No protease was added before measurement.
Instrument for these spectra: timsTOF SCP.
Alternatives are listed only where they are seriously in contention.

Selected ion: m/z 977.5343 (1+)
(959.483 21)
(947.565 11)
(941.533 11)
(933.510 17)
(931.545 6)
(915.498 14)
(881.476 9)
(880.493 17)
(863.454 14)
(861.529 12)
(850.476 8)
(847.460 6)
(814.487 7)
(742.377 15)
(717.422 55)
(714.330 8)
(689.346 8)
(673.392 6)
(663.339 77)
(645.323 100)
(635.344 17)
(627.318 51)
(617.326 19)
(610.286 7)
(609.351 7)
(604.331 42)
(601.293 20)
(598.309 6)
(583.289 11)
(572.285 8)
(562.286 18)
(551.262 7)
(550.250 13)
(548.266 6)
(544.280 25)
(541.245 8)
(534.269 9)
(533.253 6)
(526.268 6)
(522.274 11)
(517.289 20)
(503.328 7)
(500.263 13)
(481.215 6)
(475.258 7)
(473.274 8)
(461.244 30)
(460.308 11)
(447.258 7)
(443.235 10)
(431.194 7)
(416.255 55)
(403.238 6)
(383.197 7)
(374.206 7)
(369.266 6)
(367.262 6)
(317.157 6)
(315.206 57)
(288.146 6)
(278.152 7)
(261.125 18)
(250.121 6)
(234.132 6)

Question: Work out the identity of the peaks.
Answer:
y3 +PAK	315.206
y4 +T	416.255
y5 +T	517.289
y6 +S	604.331
y7 +I	717.422
y8 +Y	880.493
b2 +PY	261.125
b3 +I	374.206
b4 +S	461.244
b5 +T	562.286
b6 +T	663.339
y5-NH3	500.263
y8-NH3	863.454
b4-H2O	443.235
b5-H2O	544.280
b6-H2O	645.323
b7-H2O	742.377
a6	635.344

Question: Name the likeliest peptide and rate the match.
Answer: PYISTTPAK (high)

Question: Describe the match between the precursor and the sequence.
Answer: The error is +4.2 ppm, given a calculated m/z of 977.5302.

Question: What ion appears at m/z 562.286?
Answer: m/z: 562.286 | Ion: b5 | Description: the first 5 residues (PYIST), charge 1+

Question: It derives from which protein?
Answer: Integrin beta-1 (ITGB1, P05556), residues 194 to 202.

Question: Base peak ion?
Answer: The peak at m/z 645.323 is b6-H2O: the first 6 residues (PYISTT), charge 1+ after loss of water.